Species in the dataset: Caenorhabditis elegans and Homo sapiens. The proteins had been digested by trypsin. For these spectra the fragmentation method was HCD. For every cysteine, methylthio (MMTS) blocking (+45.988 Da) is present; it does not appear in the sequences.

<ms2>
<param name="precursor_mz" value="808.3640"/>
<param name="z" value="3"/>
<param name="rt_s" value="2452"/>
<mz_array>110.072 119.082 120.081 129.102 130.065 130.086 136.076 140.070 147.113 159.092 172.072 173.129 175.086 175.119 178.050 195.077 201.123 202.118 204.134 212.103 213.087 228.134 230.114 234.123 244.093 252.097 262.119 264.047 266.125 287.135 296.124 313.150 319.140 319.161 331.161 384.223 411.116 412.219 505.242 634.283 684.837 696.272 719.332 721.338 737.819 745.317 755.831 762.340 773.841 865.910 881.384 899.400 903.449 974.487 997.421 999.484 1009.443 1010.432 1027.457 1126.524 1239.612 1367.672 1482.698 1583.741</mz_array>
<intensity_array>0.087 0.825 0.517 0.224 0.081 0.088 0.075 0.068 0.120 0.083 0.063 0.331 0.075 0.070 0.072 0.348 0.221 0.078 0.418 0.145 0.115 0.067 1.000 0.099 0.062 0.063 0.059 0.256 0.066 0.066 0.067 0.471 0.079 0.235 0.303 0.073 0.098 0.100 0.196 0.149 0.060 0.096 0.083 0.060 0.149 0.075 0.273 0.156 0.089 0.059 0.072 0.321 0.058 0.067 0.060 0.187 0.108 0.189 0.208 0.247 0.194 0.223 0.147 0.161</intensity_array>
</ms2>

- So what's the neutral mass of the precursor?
  Evaluating 3 × (m/z − 1.00728) gives 2422.070 Da.

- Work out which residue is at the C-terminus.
  K, lysine.

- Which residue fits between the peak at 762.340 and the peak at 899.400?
  That is a gap of 137.060, so it matches histidine (H) (residue mass 137.059).

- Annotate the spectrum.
  m/z 110.072: immonium H
m/z 120.081: immonium F
m/z 129.102: y1-18
m/z 130.086: y1-17
m/z 147.113: y1
m/z 159.092: immonium W
m/z 173.129: int TV-28
m/z 201.123: int TV
m/z 202.118: a2
m/z 204.134: y2
m/z 212.103: b2-18
m/z 213.087: b2-17
m/z 228.134: int VQ
m/z 230.114: b2
m/z 234.123: int NF-28
m/z 244.093: int DGA
m/z 262.119: int NF
m/z 264.047: int CN
m/z 266.125: int QH
m/z 313.150: b3-18
m/z 319.161: y3
m/z 331.161: b3
m/z 411.116: int CNF
m/z 412.219: b4-18
m/z 505.242: y4
m/z 634.283: y5
m/z 745.317: y6-17
m/z 762.340: y6
m/z 865.910: y15^2
m/z 881.384: y7-18
m/z 899.400: y7
m/z 997.421: y17^2
m/z 1009.443: y8-18
m/z 1010.432: y8-17
m/z 1027.457: y8
m/z 1126.524: y9
m/z 1239.612: y10
m/z 1367.672: y12
m/z 1482.698: y13
m/z 1583.741: y14

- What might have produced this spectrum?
  1) TQTVCNFTDGALVQHQEWDGK, 0.99

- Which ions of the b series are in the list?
  b2 and b3.

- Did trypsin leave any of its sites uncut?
  It has none.